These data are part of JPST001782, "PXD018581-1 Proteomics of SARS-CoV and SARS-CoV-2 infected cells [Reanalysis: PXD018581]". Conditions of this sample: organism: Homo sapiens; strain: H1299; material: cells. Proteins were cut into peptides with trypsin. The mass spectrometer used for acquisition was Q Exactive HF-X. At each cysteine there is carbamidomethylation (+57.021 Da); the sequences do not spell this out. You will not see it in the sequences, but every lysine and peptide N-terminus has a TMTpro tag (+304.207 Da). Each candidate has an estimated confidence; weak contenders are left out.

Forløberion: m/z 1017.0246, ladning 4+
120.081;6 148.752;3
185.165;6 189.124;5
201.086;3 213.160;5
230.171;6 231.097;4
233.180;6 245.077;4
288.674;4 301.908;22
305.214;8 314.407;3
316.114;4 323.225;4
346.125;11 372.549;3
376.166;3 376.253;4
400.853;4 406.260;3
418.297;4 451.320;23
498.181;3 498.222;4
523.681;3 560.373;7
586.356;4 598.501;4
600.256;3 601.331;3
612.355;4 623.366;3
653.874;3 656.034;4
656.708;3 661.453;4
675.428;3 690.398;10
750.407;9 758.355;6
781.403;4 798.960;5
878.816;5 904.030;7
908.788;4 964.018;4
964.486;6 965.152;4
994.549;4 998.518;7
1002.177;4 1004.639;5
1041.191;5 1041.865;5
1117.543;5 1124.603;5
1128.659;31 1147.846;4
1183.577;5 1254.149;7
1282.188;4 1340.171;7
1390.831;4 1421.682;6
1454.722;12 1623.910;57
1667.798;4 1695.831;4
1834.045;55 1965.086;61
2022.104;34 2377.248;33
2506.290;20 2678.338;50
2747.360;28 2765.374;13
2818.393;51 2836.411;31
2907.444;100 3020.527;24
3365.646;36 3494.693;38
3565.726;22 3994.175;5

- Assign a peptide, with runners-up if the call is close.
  {"AALFQHRPPGPFPIMGPEEEGDSAAITEDEAVLVLG": 0.99}

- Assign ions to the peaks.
  189.124  y2
376.253  b1
560.373  b3
1128.659  b7
690.398  b10++
1623.910  b12
1834.045  b14
1965.086  b15
2022.104  b16
1124.603  b18++
2377.248  b19
2506.290  b20
2678.338  b22
2765.374  b23
2836.411  b24
2907.444  b25
3020.527  b26
1041.191  b27+++
3365.646  b29
3494.693  b30
3565.726  b31
2747.360  b23-H2O
2818.393  b24-H2O
185.165  int VL-CO
201.086  int EA
213.160  int VL
231.097  int TE
245.077  int ED
316.114  int EEG
346.125  int TED
120.081  imm(F)
305.214  tag ion

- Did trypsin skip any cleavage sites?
  No.